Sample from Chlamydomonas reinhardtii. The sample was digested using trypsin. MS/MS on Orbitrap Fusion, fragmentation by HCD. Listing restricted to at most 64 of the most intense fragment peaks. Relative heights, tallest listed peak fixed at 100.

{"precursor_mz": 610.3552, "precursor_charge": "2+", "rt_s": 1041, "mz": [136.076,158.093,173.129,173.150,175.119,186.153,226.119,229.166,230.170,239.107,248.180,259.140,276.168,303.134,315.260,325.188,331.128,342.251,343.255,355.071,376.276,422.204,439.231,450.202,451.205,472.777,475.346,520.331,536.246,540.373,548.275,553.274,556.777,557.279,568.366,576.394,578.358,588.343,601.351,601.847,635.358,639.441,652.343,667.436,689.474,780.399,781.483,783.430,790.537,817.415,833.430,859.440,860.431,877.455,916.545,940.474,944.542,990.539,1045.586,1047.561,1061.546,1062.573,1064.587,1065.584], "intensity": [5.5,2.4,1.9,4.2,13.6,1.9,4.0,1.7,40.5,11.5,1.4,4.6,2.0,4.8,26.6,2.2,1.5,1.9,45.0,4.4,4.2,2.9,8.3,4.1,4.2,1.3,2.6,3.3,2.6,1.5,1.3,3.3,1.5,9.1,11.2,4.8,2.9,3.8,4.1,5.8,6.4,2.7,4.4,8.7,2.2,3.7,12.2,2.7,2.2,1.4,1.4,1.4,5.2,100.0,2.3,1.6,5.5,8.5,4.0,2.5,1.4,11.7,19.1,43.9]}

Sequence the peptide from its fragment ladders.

A neutral mass of 1218.696 Da follows from the precursor at m/z 610.3552 with charge 2+.

y ladder from the C-terminus, baseline water + proton = 19.018:
y1 175.119: +156.101 = R
y2 276.168: +101.049 = T
y3 439.231: +163.063 = Y
y4 553.274: +114.043 = N
y5 652.343: +99.069 = V
y6 780.399: +128.056 = Q
y7 877.455: +97.056 = P
Mass difference, last y ion to MH+: 342.25 = L/I with the terminal +229.16

b series | from N-terminus | start H+ (1.007):
b1 343.255: +342.248 = L/I with the terminal +229.16
b3 568.366: +225.111 = tentatively P + Q, order unknown
b4 667.436: +99.070 = V
b5 781.483: +114.047 = N
b6 944.542: +163.059 = Y
b7 1045.586: +101.044 = T
What remains between the final b ion and the whole peptide (MH+, less water)? 156.11 = R

We match the spectrum to [+229.1629]-LPQVNYTR, calculated mass 1218.692 Da. The steps do not tell L from I, so the letters chosen there are not shown by the ladders.

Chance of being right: 0.99
Matched peaks:
877.455 y7
343.255 b1
230.170 intact tag
315.260 a1
175.119 y1
781.483 b5
568.366 b3
667.436 b4
439.231 y3
601.847 p-17^2
944.542 b6
136.076 imm. Y
860.431 y7-17
259.140 y2-17
652.343 y5
601.351 p-18^2
1045.586 b7
226.119 internal PQ
780.399 y6
553.274 y4
422.204 y3-17
639.441 a4
536.246 y4-17
158.093 y1-17
916.545 a6
325.188 internal PQV
276.168 y2
540.373 a3
859.440 y7-18